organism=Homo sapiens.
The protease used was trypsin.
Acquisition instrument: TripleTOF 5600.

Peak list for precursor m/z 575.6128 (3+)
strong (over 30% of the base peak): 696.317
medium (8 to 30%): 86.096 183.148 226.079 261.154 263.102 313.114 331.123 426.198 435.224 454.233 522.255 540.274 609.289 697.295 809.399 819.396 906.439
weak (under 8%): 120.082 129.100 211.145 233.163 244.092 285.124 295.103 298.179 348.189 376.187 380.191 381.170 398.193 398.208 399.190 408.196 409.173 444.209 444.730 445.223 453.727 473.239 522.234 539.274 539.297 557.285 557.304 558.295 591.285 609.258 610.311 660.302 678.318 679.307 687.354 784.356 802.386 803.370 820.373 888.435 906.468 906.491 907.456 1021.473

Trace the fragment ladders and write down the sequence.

The 3+ precursor at m/z 575.6128 corresponds to a neutral mass of 1723.817 Da.

y ladder (C-terminus first), start = water + proton (19.018):
y2 261.154: +242.136 = a gap consistent with E + L/I, or K + N
y3 348.189: +87.035 = S
y4 435.224: +87.035 = S
y5 522.255: +87.031 = S
y6 609.289: +87.034 = S
y7 696.317: +87.028 = S
y8 809.399: +113.082 = L/I
y9 906.439: +97.040 = P
y10 1021.473: +115.034 = D
Interval from the last y ion to the full peptide (MH+): 703.35 = a stretch of undetermined residues

The b-ion series, read from the N-terminus, with a start of 1.007 (one proton):
b2 244.092: +243.085 = a gap consistent with D + Q, or E + N, or G + W
b3 331.123: +87.031 = S
b4 444.209: +113.086 = L/I
b5 557.285: +113.076 = L/I
b7 819.396: +262.111 = a gap consistent with D + F

The complement of y 1021.473 lies 147.07 from b 557.285: F

These steps get as far as {243.085}SLLFDPLSSSSS{242.136}, leaving the gaps open. Mass does not tell L from I, so L stands for either.

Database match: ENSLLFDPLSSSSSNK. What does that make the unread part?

EN accounts for the 243.085 gap (calc. 243.086).
NK accounts for the 242.136 gap (calc. 242.138).
Whole peptide: calculated 1723.826 Da, measured 1723.817.

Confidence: secure
Explained peaks: 86.096 imm(L/I), 120.082 imm(F), 183.148 int(PL-CO), 211.145 int(PL), 226.079 b2-H2O, 244.092 b2, 261.154 y2, 263.102 int(FD), 313.114 b3-H2O, 331.123 b3, 348.189 y3, 376.187 int(LFD), 426.198 b4-H2O, 435.224 y4, 444.209 b4, 444.730 y9-H2O++, 445.223 y9-NH3++, 453.727 y9++, 473.239 int(LFDP), 522.255 y5, 539.274 b5-H2O, 540.274 b5-NH3, 557.285 b5, 591.285 y6-H2O, 609.289 y6, 678.318 y7-H2O, 696.317 y7, 809.399 y8, 819.396 b7, 888.435 y9-H2O, 906.439 y9, 1021.473 y10